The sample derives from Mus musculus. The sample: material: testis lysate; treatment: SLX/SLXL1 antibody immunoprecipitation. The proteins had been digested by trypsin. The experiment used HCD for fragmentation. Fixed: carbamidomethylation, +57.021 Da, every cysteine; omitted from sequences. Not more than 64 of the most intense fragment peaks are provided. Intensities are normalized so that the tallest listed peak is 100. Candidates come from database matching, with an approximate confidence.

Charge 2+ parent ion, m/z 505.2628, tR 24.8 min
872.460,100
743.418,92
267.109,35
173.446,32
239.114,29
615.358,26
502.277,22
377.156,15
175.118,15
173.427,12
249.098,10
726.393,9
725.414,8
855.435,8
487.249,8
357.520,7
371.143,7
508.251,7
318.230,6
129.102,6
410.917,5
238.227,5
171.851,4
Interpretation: HEQLQAQR
P(correct): 0.99
Alternatives: -
Elemental formula: C41H68N16O14
Monoisotopic mass: 1008.5101 Da
Precursor mass error: +0.9 ppm
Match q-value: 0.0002
Taxon: Mus musculus
Precursor neutral mass: 1008.511 Da
Fragment matches: y7 at 872.460, y6 at 743.418, b2 at 267.109, a2 at 239.114, y5 at 615.358, y4 at 502.277, b3-18 at 377.156, y1 at 175.118, b2-18 at 249.098, y6-17 at 726.393, y7-17 at 855.435, b4 at 508.251